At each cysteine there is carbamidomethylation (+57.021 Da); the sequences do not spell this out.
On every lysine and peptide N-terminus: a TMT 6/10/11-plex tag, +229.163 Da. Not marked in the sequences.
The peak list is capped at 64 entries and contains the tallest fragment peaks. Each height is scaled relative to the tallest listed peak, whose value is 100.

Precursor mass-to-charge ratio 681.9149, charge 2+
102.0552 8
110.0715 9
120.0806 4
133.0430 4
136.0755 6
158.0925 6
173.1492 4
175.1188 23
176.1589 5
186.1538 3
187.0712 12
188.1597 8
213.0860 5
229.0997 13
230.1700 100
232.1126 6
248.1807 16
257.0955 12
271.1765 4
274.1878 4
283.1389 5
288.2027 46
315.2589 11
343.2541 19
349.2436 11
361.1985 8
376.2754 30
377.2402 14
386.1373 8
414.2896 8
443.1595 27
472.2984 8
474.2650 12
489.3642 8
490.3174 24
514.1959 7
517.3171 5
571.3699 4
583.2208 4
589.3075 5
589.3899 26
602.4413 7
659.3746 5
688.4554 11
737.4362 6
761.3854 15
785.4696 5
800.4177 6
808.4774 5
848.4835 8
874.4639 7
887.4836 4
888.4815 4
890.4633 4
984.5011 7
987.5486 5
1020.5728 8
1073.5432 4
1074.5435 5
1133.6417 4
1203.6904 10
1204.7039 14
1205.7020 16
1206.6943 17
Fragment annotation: 102.0552 -> imm. E, 230.1700 -> whole tag, 315.2589 -> a1, 343.2541 -> b1, 376.2754 -> y1, 489.3642 -> y2, 517.3171 -> b3, 602.4413 -> y3, 761.3854 -> b5, 874.4639 -> b6, 987.5486 -> b7, 1020.5728 -> y7
Likeliest peptide: LSSEDILK (highly likely, 95%)
Modified residues: only the fixed ones
Elemental formula: C55[13C]8H109N11[15N]2O19
Calculated mass: 1361.8172 Da
Precursor error: -1.4 ppm
Bonds covered: 5 of 7
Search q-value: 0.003
From protein: Dedicator of cytokinesis protein 11 (DOCK11, Q5JSL3)
Protein positions: 559-566
Order not shown by the fragments: E4-D5

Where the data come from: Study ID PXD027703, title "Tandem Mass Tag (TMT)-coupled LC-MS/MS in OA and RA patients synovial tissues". The sample was sourced from Homo sapiens. Sample details: run type: fraction series; material: synovial tissue; mixed groups: rheumatoid arthritis pools and osteoarthritis pools; extract: high pH reversed-phase peptide fraction. Peptides were generated by digestion with trypsin. MS2 spectra: HCD, acquired on Q Exactive.